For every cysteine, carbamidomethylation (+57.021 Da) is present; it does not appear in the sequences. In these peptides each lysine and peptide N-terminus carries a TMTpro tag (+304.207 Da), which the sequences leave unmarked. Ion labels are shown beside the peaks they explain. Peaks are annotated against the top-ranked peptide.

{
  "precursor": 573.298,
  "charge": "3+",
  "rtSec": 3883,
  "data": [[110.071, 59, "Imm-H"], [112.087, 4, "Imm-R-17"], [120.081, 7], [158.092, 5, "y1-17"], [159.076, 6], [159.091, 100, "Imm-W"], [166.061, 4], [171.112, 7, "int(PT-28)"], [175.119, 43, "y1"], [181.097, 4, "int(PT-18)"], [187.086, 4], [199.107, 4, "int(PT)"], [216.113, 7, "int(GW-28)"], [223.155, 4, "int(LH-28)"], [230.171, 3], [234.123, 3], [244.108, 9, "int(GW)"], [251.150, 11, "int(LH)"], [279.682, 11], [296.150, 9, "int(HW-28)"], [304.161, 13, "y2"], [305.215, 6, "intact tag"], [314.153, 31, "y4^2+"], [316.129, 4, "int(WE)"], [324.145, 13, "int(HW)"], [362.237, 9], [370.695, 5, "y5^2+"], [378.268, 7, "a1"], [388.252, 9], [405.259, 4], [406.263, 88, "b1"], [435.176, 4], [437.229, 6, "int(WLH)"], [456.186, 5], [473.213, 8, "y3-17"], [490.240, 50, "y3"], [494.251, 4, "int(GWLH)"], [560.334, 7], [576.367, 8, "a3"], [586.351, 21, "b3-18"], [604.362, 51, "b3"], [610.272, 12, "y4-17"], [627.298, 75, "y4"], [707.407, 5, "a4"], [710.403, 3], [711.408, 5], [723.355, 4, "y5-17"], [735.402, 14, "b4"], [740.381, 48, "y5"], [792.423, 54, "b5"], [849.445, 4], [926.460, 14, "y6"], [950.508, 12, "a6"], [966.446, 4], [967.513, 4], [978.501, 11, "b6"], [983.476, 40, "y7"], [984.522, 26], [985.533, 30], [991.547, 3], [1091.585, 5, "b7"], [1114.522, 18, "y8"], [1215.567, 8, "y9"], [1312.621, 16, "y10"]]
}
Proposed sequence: TPTMGWLHWER
ID confidence: near certain, 99%
Calculated mass: 1716.8731 Da
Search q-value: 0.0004
From protein: Alpha-galactosidase A (GLA, P06280)
Position in protein: 39-49
Species: Homo sapiens
Order not fixed by the main ion series: none

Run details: The sample comes from Homo sapiens. The sample: material: cells. The protein sample was treated with trypsin for digestion. Fragmented using HCD.